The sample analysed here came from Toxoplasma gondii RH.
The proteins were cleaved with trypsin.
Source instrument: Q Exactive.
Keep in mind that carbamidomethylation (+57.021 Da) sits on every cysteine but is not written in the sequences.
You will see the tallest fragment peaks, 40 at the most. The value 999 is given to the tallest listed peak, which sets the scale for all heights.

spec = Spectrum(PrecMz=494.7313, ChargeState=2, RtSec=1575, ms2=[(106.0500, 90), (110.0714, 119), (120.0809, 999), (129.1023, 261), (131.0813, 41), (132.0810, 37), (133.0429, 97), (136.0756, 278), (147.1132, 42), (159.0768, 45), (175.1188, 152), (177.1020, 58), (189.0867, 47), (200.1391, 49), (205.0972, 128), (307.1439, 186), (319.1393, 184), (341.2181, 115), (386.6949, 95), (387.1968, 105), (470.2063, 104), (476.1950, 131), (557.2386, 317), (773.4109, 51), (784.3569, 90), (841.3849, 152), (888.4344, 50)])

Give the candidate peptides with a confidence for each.
FGNISYCK
Confidence: 99%

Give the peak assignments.
120.0809 [F immonium], 557.2386 [y4], 136.0756 [Y immonium], 129.1023 [y1-H2O], 307.1439 [y2], 319.1393 [b3], 841.3849 [y7], 205.0972 [b2], 470.2063 [y3], 133.0429 [C(cam) immonium], 784.3569 [y6], 177.1020 [a2], 147.1132 [y1]

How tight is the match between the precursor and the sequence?
Referenced to the computed m/z of 494.7315, the error is -0.4 ppm.

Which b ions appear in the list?
b2 and b3.